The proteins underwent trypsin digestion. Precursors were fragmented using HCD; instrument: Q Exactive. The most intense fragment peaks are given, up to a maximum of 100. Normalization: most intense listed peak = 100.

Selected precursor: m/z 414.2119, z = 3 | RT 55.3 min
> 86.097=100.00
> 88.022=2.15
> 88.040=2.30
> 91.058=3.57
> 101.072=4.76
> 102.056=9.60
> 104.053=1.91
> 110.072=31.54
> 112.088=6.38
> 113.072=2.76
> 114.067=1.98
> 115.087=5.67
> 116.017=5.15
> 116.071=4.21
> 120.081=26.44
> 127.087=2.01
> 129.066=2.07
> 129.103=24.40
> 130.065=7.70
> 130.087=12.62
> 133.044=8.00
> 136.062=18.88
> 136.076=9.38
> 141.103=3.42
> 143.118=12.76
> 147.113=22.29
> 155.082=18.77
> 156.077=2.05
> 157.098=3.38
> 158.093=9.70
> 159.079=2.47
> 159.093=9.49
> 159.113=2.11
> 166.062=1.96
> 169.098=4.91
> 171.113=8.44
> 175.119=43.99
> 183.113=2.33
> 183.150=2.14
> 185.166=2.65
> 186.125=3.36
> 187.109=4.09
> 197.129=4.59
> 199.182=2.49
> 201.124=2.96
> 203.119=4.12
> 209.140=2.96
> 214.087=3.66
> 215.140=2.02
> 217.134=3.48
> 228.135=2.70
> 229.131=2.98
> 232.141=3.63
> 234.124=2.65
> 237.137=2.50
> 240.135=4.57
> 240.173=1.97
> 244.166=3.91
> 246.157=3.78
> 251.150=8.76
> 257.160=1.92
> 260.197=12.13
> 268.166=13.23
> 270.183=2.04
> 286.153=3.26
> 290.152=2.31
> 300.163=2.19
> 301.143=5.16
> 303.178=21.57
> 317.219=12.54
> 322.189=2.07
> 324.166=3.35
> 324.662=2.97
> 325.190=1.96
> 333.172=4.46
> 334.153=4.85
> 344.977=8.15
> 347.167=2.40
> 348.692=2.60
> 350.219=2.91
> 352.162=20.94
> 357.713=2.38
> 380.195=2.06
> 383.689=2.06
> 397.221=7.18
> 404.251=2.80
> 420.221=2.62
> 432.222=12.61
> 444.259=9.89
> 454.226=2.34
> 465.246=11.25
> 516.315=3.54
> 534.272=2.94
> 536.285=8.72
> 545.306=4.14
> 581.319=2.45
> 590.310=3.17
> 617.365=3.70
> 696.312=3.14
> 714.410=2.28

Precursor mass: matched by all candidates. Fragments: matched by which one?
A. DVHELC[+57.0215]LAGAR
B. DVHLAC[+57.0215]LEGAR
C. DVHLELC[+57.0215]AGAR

Option B.

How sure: 0.99
Fragment matches: y1 (175.12), y2 (246.16), y3 (303.18), y4 (432.22), y5 (545.31), b3 (352.16), b4 (465.25), b5 (536.29), b6 (696.31), y1-17 (158.09), y2-17 (229.13), y3-17 (286.15), b3-18 (334.15), a1 (88.04), a2 (187.11), a3 (324.17), internal HLA (322.19), internal VHL (350.22), L/I immonium (86.10), E immonium (102.06), H immonium (110.07), R-17 immonium (112.09), C(cam) immonium (133.04)